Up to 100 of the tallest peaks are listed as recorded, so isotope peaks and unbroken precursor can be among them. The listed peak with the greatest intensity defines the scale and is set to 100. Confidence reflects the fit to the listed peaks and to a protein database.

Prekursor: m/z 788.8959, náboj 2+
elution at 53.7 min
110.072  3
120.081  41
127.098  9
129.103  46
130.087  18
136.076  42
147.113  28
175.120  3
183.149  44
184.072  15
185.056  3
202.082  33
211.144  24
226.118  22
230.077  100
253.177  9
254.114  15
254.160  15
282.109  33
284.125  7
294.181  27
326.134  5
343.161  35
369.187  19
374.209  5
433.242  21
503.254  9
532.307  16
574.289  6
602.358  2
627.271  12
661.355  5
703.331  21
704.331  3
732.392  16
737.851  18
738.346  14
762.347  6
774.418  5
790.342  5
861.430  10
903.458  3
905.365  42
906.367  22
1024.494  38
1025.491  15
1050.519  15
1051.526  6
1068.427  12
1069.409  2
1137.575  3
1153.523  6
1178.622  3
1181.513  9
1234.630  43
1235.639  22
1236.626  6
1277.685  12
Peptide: NDIPIYEAEVGSAAK (0.99)
Mods: none | Calculated mass: 1575.7781 Da | Error: -0.5 ppm | Explained intensity: 58% | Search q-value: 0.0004 | Measured neutral mass: 1575.777 Da
Peak labels:
147.113	y1 +K
433.242	y5
532.307	y6 +V
661.355	y7 +E
732.392	y8 +A
861.430	y9 +E
1024.494	y10 +Y
1137.575	y11 +I
1234.630	y12 +P
230.077	b2 +ND
343.161	b3 +I
129.103	y1-H2O
130.087	y1-NH3
326.134	b3-NH3
202.082	a2
183.149	internal-IP-CO
211.144	internal-IP
374.209	internal-PIY
574.289	internal-PIYEA
703.331	internal-PIYEAE
136.076	Imm-Y
704.331	internal-PIYEAE+i
1025.491	y10+i
1235.639	y12+i

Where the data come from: The sample is from Arabidopsis thaliana. Recorded for this sample: strain: Col-0; material: roots; treatment: naphthyl acetic acid; dose: 5 µM; time: 3 days after treatment (17 days growth); medium: 0.3x Murashige and Skoog, 1% sucrose, liquid; extract: anti-GFP co-immunoprecipitation of crosslinked microsomes. Digestion: trypsin. The data come from Q Exactive.